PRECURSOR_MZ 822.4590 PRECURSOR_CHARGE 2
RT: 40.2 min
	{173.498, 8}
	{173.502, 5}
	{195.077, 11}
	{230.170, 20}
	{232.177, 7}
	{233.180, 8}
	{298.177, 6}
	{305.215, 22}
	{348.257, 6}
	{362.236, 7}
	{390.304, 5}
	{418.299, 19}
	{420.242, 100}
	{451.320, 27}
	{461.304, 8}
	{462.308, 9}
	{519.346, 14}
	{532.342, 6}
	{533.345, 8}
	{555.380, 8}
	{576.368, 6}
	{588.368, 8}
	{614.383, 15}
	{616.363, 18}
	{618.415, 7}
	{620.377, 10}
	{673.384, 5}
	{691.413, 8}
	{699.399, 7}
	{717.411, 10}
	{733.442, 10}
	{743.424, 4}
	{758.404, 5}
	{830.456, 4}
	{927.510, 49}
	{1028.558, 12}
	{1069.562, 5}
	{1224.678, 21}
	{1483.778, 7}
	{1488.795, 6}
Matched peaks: y1 (451.320), y2 (614.383), y3 (743.424), y4 (830.456), y5 (927.510), y6 (1028.558), y8 (1224.678), b1 (420.242), b3 (616.363), b4 (717.411), b4-H2O (699.399), a3 (588.368), int PVT (298.177), whole tag (305.215)
Top hit: [+304.2071]-DPVTPSEYK[+304.2071] (99%)
Modifications: a TMTpro tag on the N-terminus and a TMTpro tag on K9; Chemical formula: C62[13C]14H120N12[15N]4O23; Share of listed intensity explained: 58%; Species: Rattus norvegicus; Neutral mass: 1642.903 Da

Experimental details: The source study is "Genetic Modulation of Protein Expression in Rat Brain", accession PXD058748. The origin of the sample is Rattus norvegicus. Recorded for this sample: material: whole brain. The digesting enzyme was trypsin. MS2 spectra: HCD, acquired on Orbitrap Fusion.